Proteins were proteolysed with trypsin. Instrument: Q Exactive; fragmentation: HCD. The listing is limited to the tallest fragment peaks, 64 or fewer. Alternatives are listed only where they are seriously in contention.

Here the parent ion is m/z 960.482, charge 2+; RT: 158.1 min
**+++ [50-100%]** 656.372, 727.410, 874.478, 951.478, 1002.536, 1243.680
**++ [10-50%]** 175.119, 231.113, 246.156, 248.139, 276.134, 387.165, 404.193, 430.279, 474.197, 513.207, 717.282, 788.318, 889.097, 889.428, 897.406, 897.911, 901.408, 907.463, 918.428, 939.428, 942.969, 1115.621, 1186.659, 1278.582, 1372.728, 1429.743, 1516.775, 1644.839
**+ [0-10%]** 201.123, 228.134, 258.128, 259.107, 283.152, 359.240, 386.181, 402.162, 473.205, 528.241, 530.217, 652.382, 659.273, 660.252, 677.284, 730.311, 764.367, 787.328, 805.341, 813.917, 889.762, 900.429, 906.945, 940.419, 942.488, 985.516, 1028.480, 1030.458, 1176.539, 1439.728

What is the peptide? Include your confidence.
#1 QFQSGEGAIQFAPEAIAR	secure, 99%

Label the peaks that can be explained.
y1	175.119
y2	246.156
y3	359.240
y4	430.279
y6	656.372
y7	727.410
y8	874.478
y9	1002.536
y10	1115.621
y11	1186.659
y12	1243.680
y13	1372.728
y14	1429.743
y15	1516.775
y16	1644.839
b2	276.134
b3	404.193
b6	677.284
b8	805.341
b9	918.428
y9-NH3	985.516
y16-H2O++	813.917
b2-NH3	259.107
b3-H2O	386.181
b3-NH3	387.165
b4-NH3	474.197
b6-H2O	659.273
b7-NH3	717.282
b8-NH3	788.318
b9-H2O	900.429
b9-NH3	901.408
b10-H2O	1028.480
b11-NH3	1176.539
a2	248.139
precursor-H2O++	951.478
internal QSGE	402.162

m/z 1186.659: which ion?
m/z 1186.659 is labelled y11, which refers to the last 11 residues (AIQFAPEAIAR), charge 1+.

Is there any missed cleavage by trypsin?
No.

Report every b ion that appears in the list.
b2, b3, b6, b8 and b9.

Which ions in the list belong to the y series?
y1, y2, y3, y4, y6, y7, y8, y9, y10, y11, y12, y13, y14, y15 and y16.